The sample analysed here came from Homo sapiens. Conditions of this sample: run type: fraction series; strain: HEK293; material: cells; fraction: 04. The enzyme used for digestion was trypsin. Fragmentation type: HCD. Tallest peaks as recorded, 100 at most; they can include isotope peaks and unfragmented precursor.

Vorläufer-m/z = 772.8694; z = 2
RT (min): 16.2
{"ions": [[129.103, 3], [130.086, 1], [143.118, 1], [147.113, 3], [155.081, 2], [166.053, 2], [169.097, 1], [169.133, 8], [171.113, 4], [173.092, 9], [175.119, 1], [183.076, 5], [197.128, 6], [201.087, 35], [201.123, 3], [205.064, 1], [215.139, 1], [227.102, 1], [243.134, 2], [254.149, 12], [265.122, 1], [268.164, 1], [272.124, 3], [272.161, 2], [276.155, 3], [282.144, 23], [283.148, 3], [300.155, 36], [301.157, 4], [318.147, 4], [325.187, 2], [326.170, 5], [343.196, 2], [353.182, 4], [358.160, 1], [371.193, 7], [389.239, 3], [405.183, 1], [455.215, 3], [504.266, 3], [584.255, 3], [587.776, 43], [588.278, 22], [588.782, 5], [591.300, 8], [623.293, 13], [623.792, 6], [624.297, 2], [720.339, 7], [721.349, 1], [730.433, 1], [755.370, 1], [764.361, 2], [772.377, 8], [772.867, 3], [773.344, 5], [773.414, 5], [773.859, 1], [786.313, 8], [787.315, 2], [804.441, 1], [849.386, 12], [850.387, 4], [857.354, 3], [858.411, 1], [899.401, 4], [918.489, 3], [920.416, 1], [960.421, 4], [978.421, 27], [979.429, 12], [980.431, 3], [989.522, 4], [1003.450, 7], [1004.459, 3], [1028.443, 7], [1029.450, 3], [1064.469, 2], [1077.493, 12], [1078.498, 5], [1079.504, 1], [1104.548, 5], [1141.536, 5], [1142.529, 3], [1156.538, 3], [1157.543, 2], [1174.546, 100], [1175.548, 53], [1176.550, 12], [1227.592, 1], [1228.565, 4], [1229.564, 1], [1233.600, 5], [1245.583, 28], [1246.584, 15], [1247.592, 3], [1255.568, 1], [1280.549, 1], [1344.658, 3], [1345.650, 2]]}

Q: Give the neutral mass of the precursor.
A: In daltons, 1543.724, from (m/z − 1.00728) × 2.

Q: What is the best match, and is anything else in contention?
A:
#1 EAVAPVQ(+0.98)EESDLEK 99%

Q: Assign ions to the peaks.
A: 129.103 is y1-H2O, 130.086 is y1-NH3, 143.118 is internal AV-CO, 147.113 is y1, 169.097 is internal AP, 169.133 is internal PV-CO, 171.113 is internal AV, 173.092 is a2, 183.076 is b2-H2O, 197.128 is internal PV, 201.087 is b2, 215.139 is internal LE-CO, 243.134 is internal LE, 268.164 is internal VAP, 272.161 is a3, 276.155 is y2, 282.144 is b3-H2O, 283.148 is b3-H2O isotope, 300.155 is b3, 301.157 is b3 isotope, 326.170 is internal PVQ(+0.98), 343.196 is a4, 353.182 is b4-H2O, 358.160 is internal VQ(+0.98)E, 371.193 is b4, 389.239 is y3, 455.215 is internal PVQ(+0.98)E, 504.266 is y4, 584.255 is internal PVQ(+0.98)EE, 587.776 is y10++, 588.278 is y10++ isotope, 588.782 is y10++ 2nd isotope, 591.300 is y5, 623.293 is y11++, 623.792 is y11++ isotope, 624.297 is y11++ 2nd isotope, 720.339 is y6, 721.349 is y6 isotope, 764.361 is precursor-NH3++, 772.867 is precursor++, 849.386 is y7, 850.387 is y7 isotope, 960.421 is y8-H2O, 978.421 is y8, 979.429 is y8 isotope, 980.431 is y8 2nd isotope, 1077.493 is y9, 1078.498 is y9 isotope, 1079.504 is y9 2nd isotope, 1156.538 is y10-H2O, 1157.543 is y10-H2O isotope, 1174.546 is y10, 1175.548 is y10 isotope, 1176.550 is y10 2nd isotope, 1228.565 is y11-NH3, 1229.564 is y11-NH3 isotope, 1245.583 is y11, 1246.584 is y11 isotope, 1247.592 is y11 2nd isotope, 1344.658 is y12

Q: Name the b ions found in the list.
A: b2, b3 and b4.

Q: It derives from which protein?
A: Cytoplasmic dynein 1 intermediate chain 2 (DYNC1I2, Q13409), residues 42 to 55.

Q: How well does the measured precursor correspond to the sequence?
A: Expected m/z 772.8700; deviation -0.7 ppm.